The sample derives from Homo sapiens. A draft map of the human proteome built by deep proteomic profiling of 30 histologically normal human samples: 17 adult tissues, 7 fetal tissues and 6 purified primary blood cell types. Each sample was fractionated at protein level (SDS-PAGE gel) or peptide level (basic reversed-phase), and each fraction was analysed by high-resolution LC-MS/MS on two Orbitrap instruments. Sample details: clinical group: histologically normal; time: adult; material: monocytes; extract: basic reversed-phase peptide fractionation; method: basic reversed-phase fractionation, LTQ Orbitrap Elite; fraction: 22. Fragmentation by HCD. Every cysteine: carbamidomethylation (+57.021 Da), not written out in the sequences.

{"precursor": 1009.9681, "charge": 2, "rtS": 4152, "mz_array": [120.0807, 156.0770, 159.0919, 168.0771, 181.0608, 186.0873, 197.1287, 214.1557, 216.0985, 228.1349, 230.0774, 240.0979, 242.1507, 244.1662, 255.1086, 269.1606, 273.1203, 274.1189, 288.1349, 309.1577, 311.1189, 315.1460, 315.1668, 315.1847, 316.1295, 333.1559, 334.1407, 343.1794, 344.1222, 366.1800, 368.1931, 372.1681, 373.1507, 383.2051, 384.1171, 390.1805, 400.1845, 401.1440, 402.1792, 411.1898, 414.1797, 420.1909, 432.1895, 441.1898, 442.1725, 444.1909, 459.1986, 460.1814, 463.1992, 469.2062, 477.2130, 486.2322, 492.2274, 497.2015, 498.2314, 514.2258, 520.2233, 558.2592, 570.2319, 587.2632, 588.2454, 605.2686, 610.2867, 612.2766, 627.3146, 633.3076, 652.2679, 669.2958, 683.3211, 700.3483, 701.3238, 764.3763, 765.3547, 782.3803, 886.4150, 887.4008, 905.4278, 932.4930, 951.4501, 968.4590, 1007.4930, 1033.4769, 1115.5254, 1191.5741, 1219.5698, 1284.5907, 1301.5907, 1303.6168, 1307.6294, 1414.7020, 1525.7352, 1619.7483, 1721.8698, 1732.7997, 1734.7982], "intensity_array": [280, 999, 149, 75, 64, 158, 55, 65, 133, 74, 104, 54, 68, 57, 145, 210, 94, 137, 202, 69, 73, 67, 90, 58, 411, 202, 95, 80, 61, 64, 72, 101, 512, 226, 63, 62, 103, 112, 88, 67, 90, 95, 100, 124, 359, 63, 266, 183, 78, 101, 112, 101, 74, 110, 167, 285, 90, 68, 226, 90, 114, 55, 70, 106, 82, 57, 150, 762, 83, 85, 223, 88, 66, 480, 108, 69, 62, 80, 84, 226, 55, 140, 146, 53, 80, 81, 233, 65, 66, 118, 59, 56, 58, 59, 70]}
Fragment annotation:
120.08	immonium F
156.08	y1
159.09	immonium W
168.08	b2-H2O
186.09	b2
214.16	internal-QL-CO
216.10	internal-SQ
228.13	internal-NI
230.08	internal-ND
242.15	internal-QL
255.11	internal-GSQ-H2O
269.16	y2
273.12	internal-GSQ
315.15	b3-H2O
316.13	b3-NH3
333.16	b3
334.14	internal-GEF
344.12	internal-NDN
366.18	y3-NH3
372.17	b4-H2O
373.15	b4-NH3
383.21	y3
390.18	b4
400.18	internal-LGND
401.14	internal-GNDN
420.19	internal-FGSQ
459.20	b5-H2O
460.18	b5-NH3
463.20	internal-EFW
477.21	b5
498.23	y4
520.22	internal-GEFW
587.26	b6-H2O
588.25	b6-NH3
605.27	b6
612.28	y5
652.27	y6-NH3
669.30	y6
700.35	b7-H2O
701.32	b7-NH3
764.38	y7-H2O
765.35	y7-NH3
782.38	y7
886.42	b9-H2O
968.46	y8
1033.48	b10-H2O
1115.53	y9
1301.59	y11
Putative peptide: QGFGSQLGEFWLGNDNIH (confidence 99%)
PTMs: none
Chemical formula: C91H127N25O28
Calculated monoisotopic mass: 2017.9282 Da
Mass error: -3.3 ppm
Bond coverage: 15 of 17
Protein match: Ficolin-1 (FCN1, O00602)
Protein positions: 177-194
Species: Homo sapiens
Neutral mass: 2017.922 Da